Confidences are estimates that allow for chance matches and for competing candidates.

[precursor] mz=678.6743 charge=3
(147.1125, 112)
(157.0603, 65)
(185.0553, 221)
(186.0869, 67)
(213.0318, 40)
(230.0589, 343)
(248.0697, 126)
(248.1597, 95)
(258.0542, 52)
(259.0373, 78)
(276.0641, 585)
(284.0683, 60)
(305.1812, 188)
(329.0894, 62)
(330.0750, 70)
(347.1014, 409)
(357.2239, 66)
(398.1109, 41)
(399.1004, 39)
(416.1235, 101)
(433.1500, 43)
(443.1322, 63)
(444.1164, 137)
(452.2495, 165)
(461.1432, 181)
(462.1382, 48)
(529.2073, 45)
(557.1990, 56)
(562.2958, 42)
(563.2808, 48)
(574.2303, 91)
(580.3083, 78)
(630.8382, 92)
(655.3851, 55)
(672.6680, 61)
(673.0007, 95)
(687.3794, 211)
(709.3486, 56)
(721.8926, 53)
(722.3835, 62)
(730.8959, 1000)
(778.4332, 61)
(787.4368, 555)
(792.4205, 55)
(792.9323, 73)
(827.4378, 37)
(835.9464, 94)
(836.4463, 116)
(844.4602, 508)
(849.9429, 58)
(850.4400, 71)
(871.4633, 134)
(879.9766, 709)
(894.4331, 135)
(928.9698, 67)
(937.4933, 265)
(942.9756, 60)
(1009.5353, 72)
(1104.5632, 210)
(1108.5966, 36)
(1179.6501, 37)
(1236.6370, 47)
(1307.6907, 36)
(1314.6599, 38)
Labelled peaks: y1 (147.1125); y2 (248.1597); y3 (305.1812); y4 (452.2495); y5 (580.3083); y6 (709.3486); y8 (894.4331); y10 (1104.5632); y11^2+ (630.8382); y12^2+ (687.3794); y13^2+ (730.8959); y14^2+ (787.4368); y15^2+ (844.4602); y16^2+ (879.9766); y17^2+ (937.4933); b2 (276.0641); b3 (347.1014); b4 (461.1432); b5 (574.2303); y5-H2O (562.2958); y5-NH3 (563.2808); y13-H2O^2+ (721.8926); y13-NH3^2+ (722.3835); y14-H2O^2+ (778.4332); y15-NH3^2+ (835.9464); y16-NH3^2+ (871.4633); y17-NH3^2+ (928.9698); b2-H2O (258.0542); b3-H2O (329.0894); b4-H2O (443.1322); b4-NH3 (444.1164); b5-NH3 (557.1990); a2 (248.0697); a4 (433.1500); precursor-H2O^3+ (672.6680); precursor-NH3^3+ (673.0007); internal AN (186.0869); internal SLR (357.2239); y15-NH3^2+ M+1 (836.4463)
Sequences that fit:
1. C(+57.02)DANISLRPIGQEQFGTK (99%)
PTMs: carbamidomethylation on C1; Theoretical neutral mass: 2033.0000 Da; Precursor mass error: +0.5 ppm; Bonds covered: 15 of 17; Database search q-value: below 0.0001; Protein's organism: Bacillus atrophaeus; Residues whose order the peaks leave open: P9-I10, G11-Q12

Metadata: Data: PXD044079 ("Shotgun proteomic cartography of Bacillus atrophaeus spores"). Sampled organism(s): Bacillus atrophaeus ATCC 9372. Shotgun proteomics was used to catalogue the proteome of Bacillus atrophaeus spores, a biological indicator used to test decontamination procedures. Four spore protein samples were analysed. Proteins were proteolysed with trypsin. Instrument: Q Exactive HF.